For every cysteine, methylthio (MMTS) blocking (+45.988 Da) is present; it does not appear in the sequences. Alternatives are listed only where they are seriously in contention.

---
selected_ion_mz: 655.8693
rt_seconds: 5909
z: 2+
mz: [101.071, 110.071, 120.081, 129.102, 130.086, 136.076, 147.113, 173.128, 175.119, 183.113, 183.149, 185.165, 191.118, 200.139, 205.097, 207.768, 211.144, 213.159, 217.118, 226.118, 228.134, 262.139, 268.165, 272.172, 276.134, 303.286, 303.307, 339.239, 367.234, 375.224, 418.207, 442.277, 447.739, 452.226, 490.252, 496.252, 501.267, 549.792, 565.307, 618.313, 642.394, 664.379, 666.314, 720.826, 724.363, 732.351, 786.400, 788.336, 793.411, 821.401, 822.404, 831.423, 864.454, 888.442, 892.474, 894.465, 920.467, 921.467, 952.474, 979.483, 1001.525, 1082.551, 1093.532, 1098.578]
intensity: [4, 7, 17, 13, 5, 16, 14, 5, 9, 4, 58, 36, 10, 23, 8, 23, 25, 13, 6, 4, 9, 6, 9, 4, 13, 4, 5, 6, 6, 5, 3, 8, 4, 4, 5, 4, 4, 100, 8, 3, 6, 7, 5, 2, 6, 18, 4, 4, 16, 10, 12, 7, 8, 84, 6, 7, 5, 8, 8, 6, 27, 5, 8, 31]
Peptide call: LVPLGVNQDLDK
How sure: 99%
Modified residues: none
Molecular formula: C58H99N15O19
Precursor error: -0.1 ppm
Share of listed intensity explained: 59%
Backbone bonds with an ion: 10 of 11
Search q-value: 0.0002
Protein match: Peregrin (Brpf1, B2RRD7)
Species: Mus musculus
Residues the ladder does not order: L1-V2
Ion assignments:
- 101.071: immonium Q
- 129.102: y(1)-H2O
- 130.086: y(1)-NH3
- 147.113: y(1)
- 183.149: PL-CO internal
- 185.165: a(2)
- 211.144: PL internal
- 213.159: b(2)
- 262.139: y(2)
- 268.165: PLG internal
- 367.234: VPLG internal
- 375.224: y(3)
- 490.252: y(4)
- 501.267: y(9)²⁺
- 549.792: y(10)²⁺
- 618.313: y(5)
- 732.351: y(6)
- 831.423: y(7)
- 888.442: y(8)
- 1001.525: y(9)
- 1098.578: y(10)

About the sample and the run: The material is from Mus musculus. Sample details: strain: TSGFP trophoblast stem cell line; material: trophoblast stem cells; genotype: Tbl1x-3xFlag overexpression; treatment: PD0325901; dose: 3 µM; extract: anti-FLAG co-immunoprecipitation of nuclear extract, on-bead digest; method: Q Exactive HF. Proteins were digested with trypsin. MS2 fragmentation method: HCD.